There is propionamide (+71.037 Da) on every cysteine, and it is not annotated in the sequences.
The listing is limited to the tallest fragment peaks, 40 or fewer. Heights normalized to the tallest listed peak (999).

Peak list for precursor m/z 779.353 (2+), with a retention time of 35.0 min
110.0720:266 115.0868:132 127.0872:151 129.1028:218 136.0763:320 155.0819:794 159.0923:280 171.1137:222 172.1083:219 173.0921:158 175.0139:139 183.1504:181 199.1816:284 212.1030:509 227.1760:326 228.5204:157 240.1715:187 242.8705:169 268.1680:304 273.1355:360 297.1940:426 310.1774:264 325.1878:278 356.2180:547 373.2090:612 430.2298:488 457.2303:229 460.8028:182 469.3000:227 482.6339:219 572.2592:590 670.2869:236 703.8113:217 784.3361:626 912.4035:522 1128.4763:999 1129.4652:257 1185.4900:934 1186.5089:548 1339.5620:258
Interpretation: NWRDPDQTDGPGLS, near certain, 99%
Formula: C65H96N20O25; Share of listed intensity explained: 60%; Bonds covered: 7 of 13; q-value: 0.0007
Peak identities: 127.09 (internal GP-CO), 155.08 (internal GP), 159.09 (immonium W), 171.11 (internal GL), 212.10 (internal GPG), 268.17 (internal PGL), 273.14 (a2), 325.19 (internal GPGL), 373.21 (y4), 430.23 (y5), 457.23 (b3), 572.26 (b4), 670.29 (b12++), 784.34 (b6), 912.40 (b7), 1128.48 (b9), 1185.49 (b10), 1339.56 (b12)

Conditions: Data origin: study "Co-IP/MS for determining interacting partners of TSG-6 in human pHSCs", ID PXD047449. The sample was sourced from Homo sapiens. Sample conditions: material: primary hepatic stellate cells; treatment: recombinant His-tagged TSG-6; time: 2 h; extract: anti-His tag co-immunoprecipitation. Protein cleavage by trypsin. Instrument = Orbitrap Fusion; fragmentation = HCD.